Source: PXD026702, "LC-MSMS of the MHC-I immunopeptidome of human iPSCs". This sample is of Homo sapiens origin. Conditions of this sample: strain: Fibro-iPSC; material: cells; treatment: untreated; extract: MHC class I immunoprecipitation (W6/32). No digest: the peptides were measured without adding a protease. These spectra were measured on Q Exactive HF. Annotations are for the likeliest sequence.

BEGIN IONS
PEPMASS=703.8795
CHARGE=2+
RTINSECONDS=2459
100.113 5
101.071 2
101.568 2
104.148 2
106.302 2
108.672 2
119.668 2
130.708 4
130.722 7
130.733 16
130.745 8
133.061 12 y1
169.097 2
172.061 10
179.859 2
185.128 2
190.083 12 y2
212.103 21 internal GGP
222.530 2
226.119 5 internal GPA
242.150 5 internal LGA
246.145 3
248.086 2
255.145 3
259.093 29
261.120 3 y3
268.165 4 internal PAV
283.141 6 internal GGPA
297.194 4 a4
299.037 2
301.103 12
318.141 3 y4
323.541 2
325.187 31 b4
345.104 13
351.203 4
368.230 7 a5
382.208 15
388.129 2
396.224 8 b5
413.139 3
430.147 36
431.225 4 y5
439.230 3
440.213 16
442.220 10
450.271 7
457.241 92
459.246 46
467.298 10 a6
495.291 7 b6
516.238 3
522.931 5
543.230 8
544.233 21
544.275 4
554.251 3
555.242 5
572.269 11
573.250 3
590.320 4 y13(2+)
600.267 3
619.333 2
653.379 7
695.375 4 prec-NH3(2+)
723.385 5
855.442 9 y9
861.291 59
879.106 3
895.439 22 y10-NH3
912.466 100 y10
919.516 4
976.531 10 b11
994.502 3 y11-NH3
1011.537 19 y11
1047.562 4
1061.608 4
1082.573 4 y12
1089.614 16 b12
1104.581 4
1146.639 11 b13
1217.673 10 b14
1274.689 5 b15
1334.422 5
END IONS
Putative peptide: LGGPAVGPRGNLGAGN (very high, 99%)
Molecular formula: C59H99N21O19
Precursor error: +1.3 ppm
Backbone bonds with an ion: 10 of 15
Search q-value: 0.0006
Source protein: Matrin-3 (MATR3, P43243)
Protein positions: 365-380
Order not fixed by the main ion series: L1-G3, P8-N11